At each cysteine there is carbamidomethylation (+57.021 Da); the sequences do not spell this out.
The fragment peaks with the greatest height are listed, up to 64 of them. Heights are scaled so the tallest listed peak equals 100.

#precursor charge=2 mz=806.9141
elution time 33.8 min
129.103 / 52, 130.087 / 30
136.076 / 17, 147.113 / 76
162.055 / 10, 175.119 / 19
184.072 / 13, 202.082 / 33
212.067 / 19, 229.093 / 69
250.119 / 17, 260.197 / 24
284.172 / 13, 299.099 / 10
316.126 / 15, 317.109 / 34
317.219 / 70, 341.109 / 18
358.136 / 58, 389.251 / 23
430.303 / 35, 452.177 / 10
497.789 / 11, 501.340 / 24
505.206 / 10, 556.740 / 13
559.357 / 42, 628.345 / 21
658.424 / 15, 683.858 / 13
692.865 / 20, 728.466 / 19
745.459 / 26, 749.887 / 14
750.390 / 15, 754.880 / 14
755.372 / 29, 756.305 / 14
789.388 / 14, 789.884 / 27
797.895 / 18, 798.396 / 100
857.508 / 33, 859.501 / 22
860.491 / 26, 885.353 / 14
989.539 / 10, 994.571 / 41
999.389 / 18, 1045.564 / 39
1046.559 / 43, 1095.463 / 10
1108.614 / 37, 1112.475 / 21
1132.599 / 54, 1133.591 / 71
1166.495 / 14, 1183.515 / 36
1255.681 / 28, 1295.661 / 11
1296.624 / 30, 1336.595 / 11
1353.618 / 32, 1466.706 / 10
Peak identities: y1-H2O = 129.103, y1-NH3 = 130.087, y1 = 147.113, b2-NH3 = 212.067, b2 = 229.093, y2 = 260.197, y3 = 317.219, b3-NH3 = 341.109, b3 = 358.136, y4 = 430.303, y9 2+ = 497.789, y5 = 501.340, b4 = 505.206, b9 2+ = 556.740, y11 2+ = 628.345, y12-H2O 2+ = 683.858, y12 2+ = 692.865, y7 = 728.466, y13 2+ = 749.887, y13 2+ iso1 = 750.390, b6 = 756.305, p-NH3 2+ = 798.396, y8 = 857.508, b7 = 885.353, y9 = 994.571, b8 = 999.389, y10 = 1108.614, b9 = 1112.475, b10-NH3 = 1166.495, b10 = 1183.515, y11 = 1255.681, b12-NH3 = 1336.595, b12 = 1353.618, b13 = 1466.706
What it could be:
1. NNEFNHENLALGIK, very likely
Modified residues: none | Theoretical neutral mass: 1611.8005 Da | Cleavages seen: 13 of 13 | From protein: tRNA 5-hydroxyuridine modification protein YegQ (GPY51_01270, A0A6L9JIT6) | Residues: 40-53 | Organism: Photorhabdus laumondii | Neutral mass: 1611.814 Da | Order not shown by the fragments: none

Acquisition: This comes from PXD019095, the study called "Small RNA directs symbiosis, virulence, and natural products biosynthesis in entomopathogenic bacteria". The sample is from Photorhabdus laumondii. Enzymatic digestion was performed using trypsin. Instrument = Q Exactive.